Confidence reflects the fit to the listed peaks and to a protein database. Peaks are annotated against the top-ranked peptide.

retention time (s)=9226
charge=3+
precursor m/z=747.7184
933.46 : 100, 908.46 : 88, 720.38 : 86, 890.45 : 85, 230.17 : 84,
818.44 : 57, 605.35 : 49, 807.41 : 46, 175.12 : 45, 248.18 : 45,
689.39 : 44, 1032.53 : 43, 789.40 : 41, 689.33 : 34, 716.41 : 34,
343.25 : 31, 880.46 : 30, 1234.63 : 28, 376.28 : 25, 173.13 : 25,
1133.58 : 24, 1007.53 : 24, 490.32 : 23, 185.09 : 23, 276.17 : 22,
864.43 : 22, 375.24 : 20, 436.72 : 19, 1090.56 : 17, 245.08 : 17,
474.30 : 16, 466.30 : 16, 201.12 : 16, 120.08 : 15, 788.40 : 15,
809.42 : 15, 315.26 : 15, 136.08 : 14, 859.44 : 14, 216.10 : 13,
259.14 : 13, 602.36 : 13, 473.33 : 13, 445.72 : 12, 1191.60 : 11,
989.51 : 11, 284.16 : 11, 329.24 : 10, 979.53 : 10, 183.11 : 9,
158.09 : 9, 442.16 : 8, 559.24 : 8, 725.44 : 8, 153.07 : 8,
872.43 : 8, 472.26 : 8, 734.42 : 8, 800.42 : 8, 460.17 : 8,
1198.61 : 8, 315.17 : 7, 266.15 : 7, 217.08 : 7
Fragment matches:
m/z 175.12: y1
m/z 276.17: y2
m/z 375.24: y3
m/z 474.30: y4
m/z 602.36: y5
m/z 689.39: y6
m/z 818.44: y7
m/z 933.46: y8
m/z 1032.53: y9
m/z 1133.58: y10
m/z 1234.63: y11
m/z 343.25: b1
m/z 490.32: b2
m/z 605.35: b3
m/z 720.38: b4
m/z 807.41: b5
m/z 908.46: b6
m/z 1007.53: b7
m/z 158.09: y1-17
m/z 259.14: y2-17
m/z 800.42: y7-18
m/z 789.40: b5-18
m/z 890.45: b6-18
m/z 989.51: b7-18
m/z 1090.56: b8-18
m/z 1191.60: b9-18
m/z 315.26: a1
m/z 880.46: a6
m/z 979.53: a7
m/z 173.13: int(TV-28)
m/z 183.11: int(TV-18)
m/z 201.12: int(TV)
m/z 216.10: int(SQ)
m/z 217.08: int(ES)
m/z 245.08: int(DE)
m/z 315.17: int(SQV)
m/z 460.17: int(DESQ)
m/z 120.08: immonium F
m/z 230.17: tag ion
Best hit: [TMT6plex]-LFDDSTVTTVDESQVVTR - 99%
Modifications: a TMT 6/10/11-plex tag on the N-terminus; Calculated mass: 2240.1375 Da; Error: -1.8 ppm; Matched intensity: 75%; Species: Homo sapiens

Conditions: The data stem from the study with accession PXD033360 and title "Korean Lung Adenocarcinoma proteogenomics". The sample was obtained from Homo sapiens. Experimental condition: material: lung tissue; clinical group: never-smoker lung adenocarcinoma without EGFR or ALK alteration; extract: tryptic peptides, high-pH reversed-phase fraction, global proteome; fraction: 4. The protein sample was treated with trypsin for digestion. The fragmentation method was HCD, and the measurements were made on Q Exactive.